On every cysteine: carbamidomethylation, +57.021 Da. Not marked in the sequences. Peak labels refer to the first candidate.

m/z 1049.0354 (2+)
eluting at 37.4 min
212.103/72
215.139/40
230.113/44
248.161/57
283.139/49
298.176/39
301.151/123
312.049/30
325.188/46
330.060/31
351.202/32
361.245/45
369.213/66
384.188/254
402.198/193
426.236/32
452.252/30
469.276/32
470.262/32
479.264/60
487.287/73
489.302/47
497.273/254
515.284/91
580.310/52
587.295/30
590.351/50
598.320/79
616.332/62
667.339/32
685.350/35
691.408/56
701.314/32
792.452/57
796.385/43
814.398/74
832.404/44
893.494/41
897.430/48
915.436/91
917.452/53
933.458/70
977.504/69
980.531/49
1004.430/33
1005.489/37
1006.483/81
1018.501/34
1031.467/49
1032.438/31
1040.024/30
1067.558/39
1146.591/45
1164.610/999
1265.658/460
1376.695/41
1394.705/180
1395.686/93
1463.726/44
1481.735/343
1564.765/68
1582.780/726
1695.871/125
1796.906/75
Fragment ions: y2 +TK at 248.161, y3 +I at 361.245, y4 +Q at 489.302, y5 +T at 590.351, y7 +TT at 792.452, y8 +T at 893.494, y9 +S at 980.531, y10 +S at 1067.558, y11 +P at 1164.610, y12 +T at 1265.658, y13 +E at 1394.705, y14 +S at 1481.735, y15 +T at 1582.780, y16 +I at 1695.871, y17 +T at 1796.906, b3 +TAQ at 301.151, b4 +T at 402.198, b5 +I at 515.284, b6 +T at 616.332, b8 +SE at 832.404, b9 +T at 933.458, y11-H2O at 1146.591, y13-H2O at 1376.695, y14-H2O at 1463.726, y15-H2O at 1564.765, b3-H2O at 283.139, b4-H2O at 384.188, b5-H2O at 497.273, b6-H2O at 598.320, b7-H2O at 685.350, b8-H2O at 814.398, b9-H2O at 915.436, a5 at 487.287, parent-H2O++ at 1040.024, QT-H2O internal at 212.103, TI internal at 215.139, QT internal at 230.113
Putative IDs: {"TAQTITSETPSSTTTTQITK": "98%"}
Modifications: none
Error: +3.7 ppm
Explained intensity: 81%
Protein match: Protein 4.1 (EPB41, P11171)
Location: 786-805
Organism: Homo sapiens
Precursor neutral mass: 2096.056 Da
Residues whose order the peaks leave open: T1-Q3, T19-K20

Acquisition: The sample derives from Homo sapiens. The sample: run type: fraction series; material: cell lysate tryptic digest; method: 2D SCX-RP UHPLC-MS/MS, short gradients; fraction: SCX flow-through. Fragment ions were generated by HCD.